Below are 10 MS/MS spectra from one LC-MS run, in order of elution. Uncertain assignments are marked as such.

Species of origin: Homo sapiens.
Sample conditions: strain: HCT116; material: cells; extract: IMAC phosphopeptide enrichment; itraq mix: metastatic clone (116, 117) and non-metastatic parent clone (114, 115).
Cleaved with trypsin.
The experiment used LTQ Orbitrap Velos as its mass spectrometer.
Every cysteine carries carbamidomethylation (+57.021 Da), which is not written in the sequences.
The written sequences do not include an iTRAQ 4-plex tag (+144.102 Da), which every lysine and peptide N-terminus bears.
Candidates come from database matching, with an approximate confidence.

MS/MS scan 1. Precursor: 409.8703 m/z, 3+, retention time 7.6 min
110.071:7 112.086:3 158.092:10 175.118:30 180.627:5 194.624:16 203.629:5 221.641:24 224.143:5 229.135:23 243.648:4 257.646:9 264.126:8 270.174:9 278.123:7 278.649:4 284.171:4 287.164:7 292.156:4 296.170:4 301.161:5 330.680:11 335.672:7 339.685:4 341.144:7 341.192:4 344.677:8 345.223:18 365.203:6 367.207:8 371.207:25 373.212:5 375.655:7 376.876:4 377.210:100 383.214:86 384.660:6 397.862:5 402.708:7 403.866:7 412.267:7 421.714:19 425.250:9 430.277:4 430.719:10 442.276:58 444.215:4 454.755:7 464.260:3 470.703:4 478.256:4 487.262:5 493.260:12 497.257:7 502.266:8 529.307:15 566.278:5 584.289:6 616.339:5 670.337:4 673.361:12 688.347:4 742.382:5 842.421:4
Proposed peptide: SRS(ph)GSSPGLR - 95%
Modifications: phosphorylation on S3 | Calculated monoisotopic mass: 1226.5890 Da | Mass error: +0.0 ppm | From protein: Serine/arginine repetitive matrix protein 2 (SRRM2, Q9UQ35)
Identified fragments:
112.086	imm R-17
158.092	y1-17
175.118	y1
194.624	b2^2
221.641	y4^2
229.135	b3-98^2
257.646	b4-98^2
278.123	b3^2
301.161	b5-98^2
341.144	b5-18^2
344.677	b6-98^2
345.223	y3
377.210	parent-98^3
384.660	b6-18^2
403.866	parent-18^3
421.714	b8-98^2
425.250	y4-17
442.276	y4
470.703	b8^2
478.256	b9-98^2
529.307	y5
616.339	y6
673.361	y7
688.347	b6-98
742.382	y8-98
842.421	b8-98

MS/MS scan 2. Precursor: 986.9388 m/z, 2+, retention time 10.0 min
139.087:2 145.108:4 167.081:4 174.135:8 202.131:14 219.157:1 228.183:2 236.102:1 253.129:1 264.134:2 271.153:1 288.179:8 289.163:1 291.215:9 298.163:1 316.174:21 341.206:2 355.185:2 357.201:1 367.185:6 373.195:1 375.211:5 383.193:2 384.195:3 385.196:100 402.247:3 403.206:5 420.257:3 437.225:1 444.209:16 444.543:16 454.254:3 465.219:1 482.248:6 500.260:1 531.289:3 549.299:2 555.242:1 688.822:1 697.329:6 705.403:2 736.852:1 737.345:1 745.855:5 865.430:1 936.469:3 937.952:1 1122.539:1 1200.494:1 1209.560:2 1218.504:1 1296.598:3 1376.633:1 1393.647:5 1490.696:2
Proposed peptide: GNS(ph)PPSSGEACREEK - 99%
Modifications: phosphorylation on S3 | Calculated monoisotopic mass: 1971.8601 Da | Mass error: +1.5 ppm | From protein: N-alpha-acetyltransferase 10 (NAA10, P41227)
Identified fragments:
145.108	whole tag
174.135	a1
202.131	b1
288.179	a2
291.215	y1
298.163	b2-18
316.174	b2
385.196	b3-98
402.247	y2-18
420.257	y2
482.248	b4-98
531.289	y3-18
549.299	y3
555.242	int PPSSGE
688.822	y11-17^2
697.329	y11^2
705.403	y4
736.852	y12-18^2
737.345	y12-17^2
745.855	y12^2
865.430	y5
936.469	y6
937.952	parent-98^2
1122.539	y8
1209.560	y9
1296.598	y10
1376.633	y11-17
1393.647	y11
1490.696	y12

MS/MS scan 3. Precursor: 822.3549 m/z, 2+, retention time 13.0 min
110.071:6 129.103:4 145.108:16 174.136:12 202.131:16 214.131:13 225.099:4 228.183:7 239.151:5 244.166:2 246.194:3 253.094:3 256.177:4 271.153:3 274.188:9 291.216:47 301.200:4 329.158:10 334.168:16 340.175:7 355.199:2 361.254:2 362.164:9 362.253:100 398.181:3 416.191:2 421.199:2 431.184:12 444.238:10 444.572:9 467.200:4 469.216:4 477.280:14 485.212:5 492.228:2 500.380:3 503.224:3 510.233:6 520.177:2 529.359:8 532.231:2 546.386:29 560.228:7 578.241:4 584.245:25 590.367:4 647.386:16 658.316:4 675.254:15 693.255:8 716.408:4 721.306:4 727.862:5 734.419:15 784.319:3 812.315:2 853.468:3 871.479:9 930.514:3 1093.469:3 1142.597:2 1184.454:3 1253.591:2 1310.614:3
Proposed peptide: GCS(ph)EDHSGLDAK - 99%
Modifications: phosphorylation on S3 | Calculated monoisotopic mass: 1642.6902 Da | Mass error: +3.1 ppm | From protein: Protein PRRC2B (PRRC2B, Q5JSZ5)
Identified fragments:
110.071	imm H
145.108	whole tag
174.136	a1
202.131	b1
225.099	int HS
253.094	int DH
274.188	y1-17
291.216	y1
334.168	a2
362.164	b2
362.253	y2
431.184	b3-98
477.280	y3
560.228	b4-98
590.367	y4
647.386	y5
675.254	b5-98
716.408	y6-18
734.419	y6
812.315	b6-98
853.468	y7-18
871.479	y7

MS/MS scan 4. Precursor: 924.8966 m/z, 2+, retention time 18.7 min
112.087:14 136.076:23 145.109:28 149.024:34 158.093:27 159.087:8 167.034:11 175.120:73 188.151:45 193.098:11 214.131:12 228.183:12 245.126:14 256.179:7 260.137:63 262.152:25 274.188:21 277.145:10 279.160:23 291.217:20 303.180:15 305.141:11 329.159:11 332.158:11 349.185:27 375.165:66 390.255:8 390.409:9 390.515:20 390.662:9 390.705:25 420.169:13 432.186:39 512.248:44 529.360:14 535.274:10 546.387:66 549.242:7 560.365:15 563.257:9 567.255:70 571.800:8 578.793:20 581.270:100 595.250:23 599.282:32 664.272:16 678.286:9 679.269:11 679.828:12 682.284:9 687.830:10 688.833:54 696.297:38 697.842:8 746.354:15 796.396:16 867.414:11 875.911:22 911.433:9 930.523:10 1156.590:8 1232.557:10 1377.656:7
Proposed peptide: DDGYSTKDS(ph)YSSR - 60%; or DDGYST(ph)KDSYSSR - 40%
The peaks do not settle the modification site.
Identified fragments (first sequence):
112.087	imm R-17
136.076	imm Y
145.109	whole tag
158.093	y1-17
175.120	y1
245.126	y2-17
260.137	b1
262.152	y2
332.158	y3-17
349.185	y3
375.165	b2
432.186	b3
512.248	y4
535.274	y8-98^2
567.255	a4
578.793	y9-98^2
581.270	y5-98
595.250	b4
664.272	b5-18
682.284	b5
688.833	y11-98^2
696.297	y6-98
746.354	y12-98^2
875.911	parent-98^2

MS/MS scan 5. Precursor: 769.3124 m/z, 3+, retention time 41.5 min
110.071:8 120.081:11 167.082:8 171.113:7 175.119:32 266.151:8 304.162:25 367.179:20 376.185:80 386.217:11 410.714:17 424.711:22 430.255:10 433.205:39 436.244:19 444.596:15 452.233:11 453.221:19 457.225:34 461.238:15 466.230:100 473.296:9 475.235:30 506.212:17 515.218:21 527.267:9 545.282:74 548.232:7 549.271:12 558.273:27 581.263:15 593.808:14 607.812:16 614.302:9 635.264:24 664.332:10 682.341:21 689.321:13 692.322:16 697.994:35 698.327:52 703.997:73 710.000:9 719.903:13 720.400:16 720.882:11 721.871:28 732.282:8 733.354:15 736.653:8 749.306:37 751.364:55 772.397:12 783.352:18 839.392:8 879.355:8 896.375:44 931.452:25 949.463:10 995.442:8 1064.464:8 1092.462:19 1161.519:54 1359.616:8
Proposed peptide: ERDHS(ph)PTPS(ph)VFNSDEER - 98%
Modifications: phosphorylation on S5 and phosphorylation on S9 | Calculated monoisotopic mass: 2304.9171 Da | Mass error: -0.8 ppm | From protein: Pre-mRNA 3'-end-processing factor FIP1 (FIP1L1, Q6UN15)
Identified fragments:
110.071	imm H
120.081	imm F
175.119	y1
304.162	y2
376.185	b5-98^2
424.711	b6-98^2
430.255	b2
433.205	y3
475.235	b7-98^2
515.218	b7-18^2
527.267	b3-18
545.282	b3
548.232	y4
581.263	y10-98^2
635.264	y5
664.332	b4-18
682.341	b4
732.282	y6-17
736.653	parent-98^3
749.306	y6
751.364	b5-98
879.355	y7-17
896.375	y7
949.463	b7-98
995.442	y8
1064.464	y9-98
1161.519	y10-98
1359.616	y12-98

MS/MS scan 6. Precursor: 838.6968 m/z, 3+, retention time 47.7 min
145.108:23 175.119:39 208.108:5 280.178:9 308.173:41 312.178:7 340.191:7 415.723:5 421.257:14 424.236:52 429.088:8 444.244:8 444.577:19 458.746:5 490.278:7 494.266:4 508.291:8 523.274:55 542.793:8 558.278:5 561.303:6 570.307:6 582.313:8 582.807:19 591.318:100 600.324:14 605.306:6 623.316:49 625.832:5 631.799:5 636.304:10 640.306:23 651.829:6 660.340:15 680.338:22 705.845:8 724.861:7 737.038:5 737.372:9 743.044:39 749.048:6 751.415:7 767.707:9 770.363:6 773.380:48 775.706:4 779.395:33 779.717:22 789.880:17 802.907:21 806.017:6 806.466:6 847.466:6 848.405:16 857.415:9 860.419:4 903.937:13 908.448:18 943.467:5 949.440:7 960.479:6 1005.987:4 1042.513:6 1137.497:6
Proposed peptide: YISDGVECS(ph)PPAS(ph)PARPNHR - 99%
Modifications: phosphorylation on S9 and phosphorylation on S13 | Calculated monoisotopic mass: 2513.0682 Da | Mass error: +0.2 ppm | From protein: MARVEL domain-containing protein 2 (MARVELD2, Q8N4S9)
Identified fragments:
145.108	whole tag
175.119	y1
280.178	a1
308.173	b1
312.178	y2
340.191	y5^2
415.723	y7-17^2
421.257	b2
424.236	y7^2
458.746	y8-98^2
490.278	b3-18
494.266	y9-98^2
508.291	b3
523.274	y4
542.793	y10-98^2
591.318	y11-98^2
605.306	b4-18
623.316	b4
631.799	y11-17^2
640.306	y11^2
680.338	b5
847.466	y7
908.448	b7
1137.497	b9-98

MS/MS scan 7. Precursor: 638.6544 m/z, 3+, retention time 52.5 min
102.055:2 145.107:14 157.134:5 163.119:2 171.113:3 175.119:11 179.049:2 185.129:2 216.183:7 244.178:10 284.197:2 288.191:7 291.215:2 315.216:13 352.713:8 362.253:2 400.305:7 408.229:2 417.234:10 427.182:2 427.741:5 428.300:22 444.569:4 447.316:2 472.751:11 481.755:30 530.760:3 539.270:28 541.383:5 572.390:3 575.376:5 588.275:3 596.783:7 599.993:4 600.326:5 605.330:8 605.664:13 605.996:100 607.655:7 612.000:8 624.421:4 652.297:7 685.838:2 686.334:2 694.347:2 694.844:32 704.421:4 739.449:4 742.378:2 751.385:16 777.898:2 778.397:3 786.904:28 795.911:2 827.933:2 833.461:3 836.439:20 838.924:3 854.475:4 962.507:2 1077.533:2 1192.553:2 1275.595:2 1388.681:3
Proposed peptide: VAILT(ph)DDEEEQKR - 99%
Modifications: phosphorylation on T5 | Calculated monoisotopic mass: 1912.9387 Da | Mass error: +1.4 ppm | From protein: Major facilitator superfamily domain-containing protein 6 (MFSD6, Q6ZSS7)
Identified fragments:
102.055	imm E
145.107	whole tag
157.134	int AI-28
175.119	y1
185.129	int AI
216.183	a1
244.178	b1
288.191	y3^2
315.216	b2
352.713	y4^2
400.305	a3
408.229	y5-18^2
417.234	y5^2
428.300	b3
447.316	y2
472.751	y6-18^2
481.755	y6^2
530.760	y7-17^2
539.270	y7^2
541.383	b4
575.376	y3
588.275	y8-17^2
596.783	y8^2
605.996	parent-98^3
624.421	b5-98
694.844	y10-98^2
704.421	y4
739.449	b6-98
751.385	y11-98^2
786.904	y12-98^2
833.461	y5
854.475	b7-98
962.507	y6
1077.533	y7
1192.553	y8
1275.595	y9-98
1388.681	y10-98

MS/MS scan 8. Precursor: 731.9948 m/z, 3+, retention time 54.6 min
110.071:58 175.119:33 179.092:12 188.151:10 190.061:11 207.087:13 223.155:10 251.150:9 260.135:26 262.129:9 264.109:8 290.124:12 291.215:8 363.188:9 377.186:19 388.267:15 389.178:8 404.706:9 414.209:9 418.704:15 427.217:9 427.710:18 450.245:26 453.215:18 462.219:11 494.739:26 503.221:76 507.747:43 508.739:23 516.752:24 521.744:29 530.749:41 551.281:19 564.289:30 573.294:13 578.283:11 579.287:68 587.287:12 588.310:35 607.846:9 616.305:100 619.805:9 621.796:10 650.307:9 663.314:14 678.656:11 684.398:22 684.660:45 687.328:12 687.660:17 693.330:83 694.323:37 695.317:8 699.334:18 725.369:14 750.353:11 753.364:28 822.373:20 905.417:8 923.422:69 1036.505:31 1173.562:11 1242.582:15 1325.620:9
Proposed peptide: DENIHTS(ph)HITQDEFQR - 90%; or DENIHT(ph)SHITQDEFQR - 5%
The peaks do not settle the modification site.
Modifications: phosphorylation on S7 | Calculated monoisotopic mass: 2192.9610 Da | Mass error: +0.7 ppm | From protein: Centromere protein C (CENPC, Q03188)
Identified fragments (first sequence):
110.071	imm H
175.119	y1
223.155	int IH-28
251.150	int IH
260.135	b1
377.186	b5^2
389.178	b2
418.704	b6-18^2
427.710	b6^2
450.245	y3
462.219	y7^2
503.221	b3
530.749	b8-98^2
578.283	y9-18^2
579.287	y4
587.287	y9^2
588.310	a4
616.305	b4
621.796	y10-98^2
699.334	parent-98^3
725.369	a5
753.364	b5
822.373	y6
905.417	y7-18
923.422	y7
1036.505	y8
1173.562	y9
1242.582	y10-98

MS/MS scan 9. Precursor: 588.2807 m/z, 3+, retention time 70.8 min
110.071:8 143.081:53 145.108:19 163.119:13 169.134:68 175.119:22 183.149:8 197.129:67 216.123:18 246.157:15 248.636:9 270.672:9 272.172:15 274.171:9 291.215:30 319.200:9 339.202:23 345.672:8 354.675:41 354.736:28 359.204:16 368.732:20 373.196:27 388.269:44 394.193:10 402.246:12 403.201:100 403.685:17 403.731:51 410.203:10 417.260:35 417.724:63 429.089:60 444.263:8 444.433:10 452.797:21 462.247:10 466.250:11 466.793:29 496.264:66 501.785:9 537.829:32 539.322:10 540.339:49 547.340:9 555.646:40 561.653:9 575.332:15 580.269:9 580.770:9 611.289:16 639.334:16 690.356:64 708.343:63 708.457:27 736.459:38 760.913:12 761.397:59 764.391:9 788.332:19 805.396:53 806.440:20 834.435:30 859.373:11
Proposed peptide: TFS(ph)LDAVPPDHSPR - 95%
Modifications: phosphorylation on S3 | Calculated monoisotopic mass: 1761.8209 Da | Mass error: -0.4 ppm | From protein: Rhotekin (RTKN, Q9BST9)
Identified fragments:
110.071	imm H
145.108	whole tag
175.119	y1
246.157	b1
248.636	y4^2
272.172	y2
345.672	y6-18^2
354.675	y6^2
359.204	y3
394.193	y7-18^2
403.201	y7^2
462.247	b3-98
496.264	y4
575.332	b4-98
611.289	y5
690.356	b5-98
708.343	y6
761.397	b6-98
788.332	b5
805.396	y7
859.373	b6

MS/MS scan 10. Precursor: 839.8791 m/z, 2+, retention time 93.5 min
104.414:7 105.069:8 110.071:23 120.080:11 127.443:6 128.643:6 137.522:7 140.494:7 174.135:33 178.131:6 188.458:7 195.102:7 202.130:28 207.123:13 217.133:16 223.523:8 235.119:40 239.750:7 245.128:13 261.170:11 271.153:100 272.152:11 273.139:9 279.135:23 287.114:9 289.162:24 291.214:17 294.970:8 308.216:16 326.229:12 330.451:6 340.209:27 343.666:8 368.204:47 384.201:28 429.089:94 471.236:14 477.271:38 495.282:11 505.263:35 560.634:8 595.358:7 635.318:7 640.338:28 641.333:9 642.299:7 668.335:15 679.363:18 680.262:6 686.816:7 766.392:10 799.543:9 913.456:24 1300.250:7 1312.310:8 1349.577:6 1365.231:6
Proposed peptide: GS(ph)PHYFSPFRPY - 99%
Modifications: phosphorylation on S2 | Calculated monoisotopic mass: 1677.7463 Da | Mass error: -1.6 ppm | From protein: Serine/arginine-rich splicing factor 9 (SRSF9, Q13242)
Identified fragments:
110.071	imm H
120.080	imm F
174.135	a1
202.130	b1
271.153	b2-98
272.152	b2-98 isotope
279.135	y2
368.204	b3-98
505.263	b4-98
668.335	b5-98
679.363	y5
766.392	y6
913.456	y7